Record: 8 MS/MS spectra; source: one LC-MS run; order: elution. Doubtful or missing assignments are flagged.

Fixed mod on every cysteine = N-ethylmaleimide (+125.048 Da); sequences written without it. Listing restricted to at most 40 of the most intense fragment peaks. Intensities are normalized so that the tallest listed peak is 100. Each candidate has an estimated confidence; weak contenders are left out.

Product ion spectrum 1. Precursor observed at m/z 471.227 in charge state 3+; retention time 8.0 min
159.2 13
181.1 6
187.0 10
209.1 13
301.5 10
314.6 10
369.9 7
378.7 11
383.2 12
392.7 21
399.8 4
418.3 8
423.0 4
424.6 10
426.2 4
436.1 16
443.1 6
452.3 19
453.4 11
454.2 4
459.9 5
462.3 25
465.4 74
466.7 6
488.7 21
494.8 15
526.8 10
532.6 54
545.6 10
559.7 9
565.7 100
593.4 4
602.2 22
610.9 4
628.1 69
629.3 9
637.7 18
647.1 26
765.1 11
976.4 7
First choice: HALNPNHPCQR
Chance of being right: 99%
Peak annotations:
  181.1 a2
  209.1 b2
  314.6 y4²⁺
  383.2 y5²⁺
  392.7 b7²⁺
  436.1 b4
  465.4 parent-H2O³⁺
  488.7 y7²⁺
  545.6 y8²⁺
  602.2 y9²⁺
  628.1 y4
  629.3 y4 13C
  637.7 y10²⁺
  647.1 b6
  765.1 y5
  976.4 y7

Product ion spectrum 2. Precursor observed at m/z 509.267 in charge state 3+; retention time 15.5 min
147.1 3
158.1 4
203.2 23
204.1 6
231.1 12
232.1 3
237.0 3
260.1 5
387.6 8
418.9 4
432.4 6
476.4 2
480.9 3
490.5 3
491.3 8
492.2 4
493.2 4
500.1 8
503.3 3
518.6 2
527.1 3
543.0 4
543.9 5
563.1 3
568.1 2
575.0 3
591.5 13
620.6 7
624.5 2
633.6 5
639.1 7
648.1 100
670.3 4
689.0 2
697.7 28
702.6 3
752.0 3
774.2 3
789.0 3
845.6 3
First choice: MVLETDRHPGELK selected as M+1
Chance of being right: 99%
Peak annotations:
  147.1 y1
  203.2 a2
  231.1 b2
  260.1 y2
  418.9 y7²⁺
  476.4 y8²⁺
  591.5 y10²⁺
  648.1 y11²⁺
  697.7 y12²⁺

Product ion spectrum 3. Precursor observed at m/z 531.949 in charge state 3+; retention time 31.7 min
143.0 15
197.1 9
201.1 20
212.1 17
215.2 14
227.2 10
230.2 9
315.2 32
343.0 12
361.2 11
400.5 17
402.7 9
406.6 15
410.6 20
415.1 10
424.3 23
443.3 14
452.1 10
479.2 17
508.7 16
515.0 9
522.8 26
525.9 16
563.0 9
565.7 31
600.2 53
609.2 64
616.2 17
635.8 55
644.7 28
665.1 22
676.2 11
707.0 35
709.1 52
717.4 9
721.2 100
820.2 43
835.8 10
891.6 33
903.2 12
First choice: RPGGHLVSVLNSAEAS
Chance of being right: 99%
Peak annotations:
  402.7 b8²⁺
  443.3 b9-H2O²⁺
  508.7 b10²⁺
  565.7 b11²⁺
  600.2 b6-H2O or b12-H2O²⁺
  609.2 b12²⁺
  635.8 b13-H2O²⁺
  709.1 b14²⁺
  717.4 b7

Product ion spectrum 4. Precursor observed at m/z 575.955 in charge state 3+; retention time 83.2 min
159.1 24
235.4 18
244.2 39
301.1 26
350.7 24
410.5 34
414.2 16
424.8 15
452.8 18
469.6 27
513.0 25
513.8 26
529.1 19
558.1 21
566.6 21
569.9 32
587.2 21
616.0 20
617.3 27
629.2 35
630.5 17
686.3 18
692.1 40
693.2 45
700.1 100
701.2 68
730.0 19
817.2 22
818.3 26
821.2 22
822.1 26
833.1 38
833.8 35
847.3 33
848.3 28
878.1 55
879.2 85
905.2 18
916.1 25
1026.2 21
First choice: MRIPMAFGEYDGLPK selected as M+1
Chance of being right: 99%
Peak annotations:
  244.2 y2
  350.7 b6²⁺
  414.2 y4
  452.8 b8²⁺
  513.0 y9²⁺
  529.1 y5
  629.2 b5
  692.1 y6
  700.1 b6
  821.2 y7
  847.3 b7
  878.1 y8

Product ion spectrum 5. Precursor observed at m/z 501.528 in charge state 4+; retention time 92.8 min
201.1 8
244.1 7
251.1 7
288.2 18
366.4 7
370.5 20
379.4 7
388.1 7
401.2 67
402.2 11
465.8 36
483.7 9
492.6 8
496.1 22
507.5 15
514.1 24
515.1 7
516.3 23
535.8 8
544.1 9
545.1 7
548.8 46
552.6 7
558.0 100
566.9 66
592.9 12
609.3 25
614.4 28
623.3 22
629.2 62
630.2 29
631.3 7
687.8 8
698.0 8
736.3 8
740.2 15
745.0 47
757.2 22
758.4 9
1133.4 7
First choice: LHLGHAWDTTLQDIIIR selected as M+1
Chance of being right: 99%
Peak annotations:
  201.1 y3²⁺
  251.1 b2
  288.2 y2
  401.2 y3
  402.2 y3 13C
  465.8 b8²⁺
  507.5 b9-H2O²⁺ or b9-NH3²⁺
  514.1 y4
  515.1 y4 13C
  516.3 b9²⁺
  558.0 b5 or b10-H2O²⁺
  566.9 b10²⁺
  623.3 b11²⁺
  629.2 y5 or b6
  736.3 b13-NH3²⁺ or b13-H2O²⁺
  740.2 y6-NH3
  745.0 b13²⁺
  757.2 y6
  758.4 y6 13C

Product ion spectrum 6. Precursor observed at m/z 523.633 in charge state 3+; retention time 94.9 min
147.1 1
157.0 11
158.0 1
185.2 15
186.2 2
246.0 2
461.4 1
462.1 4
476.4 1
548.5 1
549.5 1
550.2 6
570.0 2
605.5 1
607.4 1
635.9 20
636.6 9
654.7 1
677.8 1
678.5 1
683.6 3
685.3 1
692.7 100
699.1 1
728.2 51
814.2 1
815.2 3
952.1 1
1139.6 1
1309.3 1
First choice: LALGDFHELNVIVK selected as M+1
Chance of being right: 99%
Peak annotations:
  157.0 a2
  185.2 b2
  462.1 y12³⁺
  550.2 y9²⁺
  635.9 y11²⁺
  692.7 y12²⁺
  728.2 y13²⁺

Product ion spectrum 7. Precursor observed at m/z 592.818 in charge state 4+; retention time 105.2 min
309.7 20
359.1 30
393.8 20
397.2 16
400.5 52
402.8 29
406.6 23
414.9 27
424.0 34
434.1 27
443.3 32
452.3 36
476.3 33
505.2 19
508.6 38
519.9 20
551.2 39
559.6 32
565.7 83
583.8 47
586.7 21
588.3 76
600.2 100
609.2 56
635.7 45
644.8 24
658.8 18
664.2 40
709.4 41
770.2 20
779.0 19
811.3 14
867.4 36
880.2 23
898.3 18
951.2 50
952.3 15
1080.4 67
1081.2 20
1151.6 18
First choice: RPGGHLVSVLNSAEAS(-h2o)FLSSMVK
Chance of being right: 80%
Peak annotations:
  309.7 b6²⁺
  359.1 y3-H2O or b7²⁺
  402.8 b8²⁺
  406.6 b12³⁺ or y7²⁺
  452.3 b9²⁺
  476.3 y9²⁺
  505.2 b5
  508.6 b10²⁺
  519.9 b16³⁺
  551.2 y5
  565.7 b11²⁺
  588.3 parent-H2O⁴⁺
  600.2 b6-H2O or b12-H2O²⁺
  609.2 b12²⁺
  635.7 b19³⁺ or b13-H2O²⁺
  644.8 b13²⁺
  664.2 y6
  709.4 b14²⁺
  770.2 b16-H2O²⁺
  811.3 y7
  880.2 y8
  951.2 y9
  952.3 y9 13C
  1080.4 y10
  1151.6 y11

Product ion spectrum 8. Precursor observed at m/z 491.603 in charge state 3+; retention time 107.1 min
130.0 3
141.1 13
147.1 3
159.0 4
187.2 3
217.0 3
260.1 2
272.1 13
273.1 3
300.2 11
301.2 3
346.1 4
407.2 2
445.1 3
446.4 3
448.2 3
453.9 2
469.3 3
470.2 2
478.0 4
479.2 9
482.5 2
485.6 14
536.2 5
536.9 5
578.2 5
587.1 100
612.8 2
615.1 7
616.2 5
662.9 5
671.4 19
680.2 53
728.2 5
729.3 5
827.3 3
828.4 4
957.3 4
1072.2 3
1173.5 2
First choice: LWTDEVIHAFLK selected as M+1
Chance of being right: 99%
Peak annotations:
  147.1 y1
  159.0 imm W
  260.1 y2
  272.1 a2
  300.2 b2
  407.2 y3
  478.0 y4
  479.2 y8²⁺
  536.2 y9²⁺
  587.1 y10²⁺
  615.1 y5
  680.2 y11²⁺
  728.2 y6
  827.3 y7

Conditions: The digesting enzyme was trypsin. The spectra come from Orbitrap Fusion Lumos, and fragmentation was by HCD. MS2 resolution: low (0.5 m/z tolerance).